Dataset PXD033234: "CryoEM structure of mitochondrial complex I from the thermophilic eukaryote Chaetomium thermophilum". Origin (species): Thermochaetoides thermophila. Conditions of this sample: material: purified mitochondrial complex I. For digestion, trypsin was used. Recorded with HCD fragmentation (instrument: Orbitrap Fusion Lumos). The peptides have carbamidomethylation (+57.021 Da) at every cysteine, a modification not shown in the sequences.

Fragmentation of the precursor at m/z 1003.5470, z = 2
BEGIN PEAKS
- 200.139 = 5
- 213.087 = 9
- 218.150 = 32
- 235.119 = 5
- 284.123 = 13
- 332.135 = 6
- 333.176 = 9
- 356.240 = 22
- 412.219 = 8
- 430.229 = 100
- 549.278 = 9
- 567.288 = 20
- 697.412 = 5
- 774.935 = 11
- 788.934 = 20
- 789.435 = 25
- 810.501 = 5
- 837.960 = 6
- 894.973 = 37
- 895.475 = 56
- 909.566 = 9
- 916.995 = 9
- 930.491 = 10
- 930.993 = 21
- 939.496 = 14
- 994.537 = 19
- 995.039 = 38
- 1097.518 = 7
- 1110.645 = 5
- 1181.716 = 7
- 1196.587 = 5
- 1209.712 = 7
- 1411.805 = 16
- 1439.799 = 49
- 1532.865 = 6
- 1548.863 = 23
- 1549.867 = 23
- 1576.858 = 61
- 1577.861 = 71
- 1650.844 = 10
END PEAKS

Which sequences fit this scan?
AKRPMIIVGSGVTEHPDAK
Reliability: 99%

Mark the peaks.
y2 218.150, y3 333.176, y4 430.229, y5 567.288, y11 1097.518, y12 1196.587, y16 1650.844, b2 200.139, b3 356.240, b6 697.412, b7 810.501, b8 909.566, b11 1110.645, b12 1209.712, b14 1439.799, b15 1576.858, b15++ 788.934, b17++ 894.973, b18++ 930.491, y4-H2O 412.219, y5-H2O 549.278, a12 1181.716, a14 1411.805, a15 1548.863, precursor-H2O++ 994.537, precursor-NH3++ 995.039, int(PD) 213.087, int(HP) 235.119, int(PDA) 284.123, b15++ isotope 789.435, b17++ isotope 895.475, b18++ isotope 930.993, a15 isotope 1549.867, b15 isotope 1577.861

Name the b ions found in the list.
b2, b3, b6, b7, b8, b11, b12, b14, b15, b17 and b18.